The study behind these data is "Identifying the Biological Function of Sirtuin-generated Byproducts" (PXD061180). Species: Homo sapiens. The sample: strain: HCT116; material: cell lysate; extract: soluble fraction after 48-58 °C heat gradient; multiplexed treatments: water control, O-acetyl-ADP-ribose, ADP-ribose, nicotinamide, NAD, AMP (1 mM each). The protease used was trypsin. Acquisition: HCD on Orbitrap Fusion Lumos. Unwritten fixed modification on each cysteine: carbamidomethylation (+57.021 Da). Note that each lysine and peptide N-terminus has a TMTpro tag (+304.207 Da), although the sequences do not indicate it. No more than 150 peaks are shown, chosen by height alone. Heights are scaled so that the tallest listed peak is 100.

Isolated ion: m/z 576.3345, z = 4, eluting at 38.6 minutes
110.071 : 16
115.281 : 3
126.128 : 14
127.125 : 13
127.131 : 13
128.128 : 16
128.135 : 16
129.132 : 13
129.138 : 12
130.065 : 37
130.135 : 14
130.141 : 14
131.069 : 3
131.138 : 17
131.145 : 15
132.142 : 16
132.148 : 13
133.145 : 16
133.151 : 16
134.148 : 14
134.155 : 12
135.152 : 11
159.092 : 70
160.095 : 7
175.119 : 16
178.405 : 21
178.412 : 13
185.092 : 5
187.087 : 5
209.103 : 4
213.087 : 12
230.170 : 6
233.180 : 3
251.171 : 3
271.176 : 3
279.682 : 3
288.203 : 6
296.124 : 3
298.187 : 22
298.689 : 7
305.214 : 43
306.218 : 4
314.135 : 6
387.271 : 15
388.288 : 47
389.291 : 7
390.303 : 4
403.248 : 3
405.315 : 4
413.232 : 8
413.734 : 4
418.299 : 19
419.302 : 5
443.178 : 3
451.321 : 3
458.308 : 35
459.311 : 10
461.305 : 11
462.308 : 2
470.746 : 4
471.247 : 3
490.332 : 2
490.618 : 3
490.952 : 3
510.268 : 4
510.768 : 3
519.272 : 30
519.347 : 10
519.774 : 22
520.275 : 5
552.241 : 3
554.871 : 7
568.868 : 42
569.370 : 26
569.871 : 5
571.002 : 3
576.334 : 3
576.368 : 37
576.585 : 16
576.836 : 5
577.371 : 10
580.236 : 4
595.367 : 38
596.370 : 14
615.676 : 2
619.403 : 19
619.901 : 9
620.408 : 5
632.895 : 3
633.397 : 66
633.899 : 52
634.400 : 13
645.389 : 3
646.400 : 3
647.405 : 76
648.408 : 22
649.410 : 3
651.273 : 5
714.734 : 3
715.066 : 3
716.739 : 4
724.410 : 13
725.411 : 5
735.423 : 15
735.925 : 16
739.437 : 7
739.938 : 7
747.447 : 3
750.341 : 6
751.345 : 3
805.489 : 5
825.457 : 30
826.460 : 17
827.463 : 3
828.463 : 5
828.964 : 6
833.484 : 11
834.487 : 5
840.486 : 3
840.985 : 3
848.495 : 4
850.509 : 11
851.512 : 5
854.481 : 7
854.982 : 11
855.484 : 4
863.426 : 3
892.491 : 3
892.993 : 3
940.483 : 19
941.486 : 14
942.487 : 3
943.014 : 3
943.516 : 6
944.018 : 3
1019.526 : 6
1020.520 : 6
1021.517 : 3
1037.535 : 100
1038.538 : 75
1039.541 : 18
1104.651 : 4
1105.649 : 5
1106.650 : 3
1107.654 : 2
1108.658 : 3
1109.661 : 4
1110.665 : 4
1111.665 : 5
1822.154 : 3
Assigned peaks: {"175.12": "y1 +R", "288.20": "y2 +I", "387.27": "y3 +V", "458.31": "y4 +A", "595.37": "y5 +H", "298.19": "y5²⁺", "724.41": "y6 +E", "825.46": "y7 +T", "413.23": "y7²⁺", "940.48": "y8 +D", "470.75": "y8²⁺", "1037.54": "y9 +P", "519.27": "y9²⁺", "735.42": "y10²⁺ +K", "490.62": "y10³⁺", "828.46": "y11²⁺ +W", "892.49": "y13²⁺ +GA", "943.01": "y14²⁺ +T", "418.30": "b1 +L", "519.35": "b2 +T", "647.41": "b4 +GA", "833.48": "b5 +W", "633.40": "b6²⁺ +K", "739.44": "b8²⁺ +PD", "854.48": "b10²⁺ +TE", "615.68": "b11³⁺ +H", "271.18": "y2-NH3", "1019.53": "y9-H2O", "510.27": "y9-H2O²⁺", "854.98": "y12-H2O²⁺", "390.30": "a1", "805.49": "a5", "576.33": "precursor⁴⁺", "185.09": "internal-PD-CO", "209.10": "internal-HA", "213.09": "internal-PD", "296.12": "internal-PDT-H2O", "314.14": "internal-PDT", "443.18": "internal-PDTE", "580.24": "internal-PDTEH", "645.39": "internal-KPD", "651.27": "internal-PDTEHA", "747.45": "internal-GAWK", "110.07": "H immonium", "159.09": "W immonium", "305.21": "cleaved tag", "126.13": "reporter ion", "127.13": "reporter ion", "127.13": "reporter ion", "128.13": "reporter ion", "128.14": "reporter ion", "129.13": "reporter ion", "129.14": "reporter ion", "130.14": "reporter ion", "130.14": "reporter ion", "131.14": "reporter ion", "131.15": "reporter ion", "132.14": "reporter ion", "132.15": "reporter ion", "133.15": "reporter ion", "133.15": "reporter ion", "134.15": "reporter ion", "134.16": "reporter ion", "135.15": "reporter ion", "160.10": "W immonium isotope", "298.69": "y5²⁺ isotope", "306.22": "cleaved tag isotope", "413.73": "y7²⁺ isotope", "419.30": "b1 isotope", "459.31": "y4 isotope", "471.25": "y8²⁺ isotope", "490.95": "y10³⁺ isotope", "510.77": "y9-H2O²⁺ isotope", "519.77": "y9²⁺ isotope", "520.28": "y9²⁺ 2nd isotope", "596.37": "y5 isotope", "633.90": "b6²⁺ isotope", "634.40": "b6²⁺ 2nd isotope", "648.41": "b4 isotope", "649.41": "b4 2nd isotope", "725.41": "y6 isotope", "735.93": "y10²⁺ isotope", "739.94": "b8²⁺ isotope", "826.46": "y7 isotope", "827.46": "y7 2nd isotope", "828.96": "y11²⁺ isotope", "834.49": "b5 isotope", "855.48": "y12-H2O²⁺ isotope", "892.99": "y13²⁺ isotope", "941.49": "y8 isotope", "942.49": "y8 2nd isotope", "943.52": "y14²⁺ isotope", "944.02": "y14²⁺ 2nd isotope", "1038.54": "y9 isotope", "1039.54": "y9 2nd isotope"}
Candidates, best first:
- LTGAWKPDTEHAVIR (99%)
Modified residues: only the fixed ones | Mass error: -0.1 ppm | Intensity explained: 75% | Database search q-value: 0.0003 | Taxon: Homo sapiens | Cleavage: one end was not made by the enzyme | Stretches of unproven order: G3-A4